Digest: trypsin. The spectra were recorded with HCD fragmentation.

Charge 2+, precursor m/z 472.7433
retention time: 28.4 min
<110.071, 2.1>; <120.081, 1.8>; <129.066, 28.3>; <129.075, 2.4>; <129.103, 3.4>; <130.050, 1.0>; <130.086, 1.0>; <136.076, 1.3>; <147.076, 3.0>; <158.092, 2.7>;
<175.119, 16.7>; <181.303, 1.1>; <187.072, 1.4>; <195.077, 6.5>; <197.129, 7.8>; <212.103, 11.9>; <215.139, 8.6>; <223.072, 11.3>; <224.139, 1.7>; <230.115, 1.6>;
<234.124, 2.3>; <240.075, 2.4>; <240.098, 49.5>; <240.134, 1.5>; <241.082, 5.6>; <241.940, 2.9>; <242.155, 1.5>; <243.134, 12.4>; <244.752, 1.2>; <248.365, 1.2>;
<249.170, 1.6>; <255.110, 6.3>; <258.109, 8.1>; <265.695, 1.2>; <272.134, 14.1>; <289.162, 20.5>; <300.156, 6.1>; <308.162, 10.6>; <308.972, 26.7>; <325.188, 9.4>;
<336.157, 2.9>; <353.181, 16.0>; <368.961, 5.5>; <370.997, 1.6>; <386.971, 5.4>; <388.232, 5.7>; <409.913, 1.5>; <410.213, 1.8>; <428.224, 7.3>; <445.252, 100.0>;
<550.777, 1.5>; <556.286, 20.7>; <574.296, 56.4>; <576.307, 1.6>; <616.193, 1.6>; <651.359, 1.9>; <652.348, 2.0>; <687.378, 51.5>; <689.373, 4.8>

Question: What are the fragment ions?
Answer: y1 at 175.119, y2 at 289.162, y3 at 388.232, y4 at 445.252, y5 at 574.296, y6 at 687.378, b2 at 258.109, y1-NH3 at 158.092, y2-NH3 at 272.134, y4-NH3 at 428.224, y5-H2O at 556.286, b2-H2O at 240.098, b2-NH3 at 241.082, b3-H2O at 353.181, a2 at 230.115, int EG at 187.072, int LE-CO at 215.139, int LE at 243.134, int LEG at 300.156

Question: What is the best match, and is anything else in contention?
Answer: EQLEGVNR
Est. probability: 99%
Other candidates: n/a

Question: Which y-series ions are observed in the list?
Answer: y1, y2, y3, y4, y5 and y6.

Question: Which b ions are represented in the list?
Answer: b2.